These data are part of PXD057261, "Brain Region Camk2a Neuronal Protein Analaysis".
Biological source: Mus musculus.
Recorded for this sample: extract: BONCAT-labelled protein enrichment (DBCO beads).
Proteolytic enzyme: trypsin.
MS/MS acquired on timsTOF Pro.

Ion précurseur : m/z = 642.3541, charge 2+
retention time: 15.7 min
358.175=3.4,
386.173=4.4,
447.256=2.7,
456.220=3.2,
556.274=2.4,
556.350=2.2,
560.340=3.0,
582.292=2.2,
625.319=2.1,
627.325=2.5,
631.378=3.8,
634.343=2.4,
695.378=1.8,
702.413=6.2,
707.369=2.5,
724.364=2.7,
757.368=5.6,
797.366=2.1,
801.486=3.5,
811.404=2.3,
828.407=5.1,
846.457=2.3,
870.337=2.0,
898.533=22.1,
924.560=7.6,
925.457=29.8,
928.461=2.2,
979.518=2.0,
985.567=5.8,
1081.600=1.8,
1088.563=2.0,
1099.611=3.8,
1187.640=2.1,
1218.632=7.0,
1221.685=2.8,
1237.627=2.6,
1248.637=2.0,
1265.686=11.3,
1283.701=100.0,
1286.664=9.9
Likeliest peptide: PSNSPVAALAATGK, 0.99
Chemical formula: C55H94N16O19 | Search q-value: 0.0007 | Protein: Vesicle-associated membrane protein-associated protein B (Vapb, Q9QY76) | Protein positions: 203-216 | Termini: one end was not made by the enzyme | Order not shown by the fragments: P1-S2, T12-K14
Annotated peaks: a4 358.175 | b4 386.173 | y5 447.256 | y6 560.340 | b6 582.292 | y7 631.378 | y8 702.413 | b8 724.364 | y9 801.486 | y10 898.533 | b11 979.518 | y11 985.567 | y12-H2O 1081.600 | y12 1099.611 | p 1283.701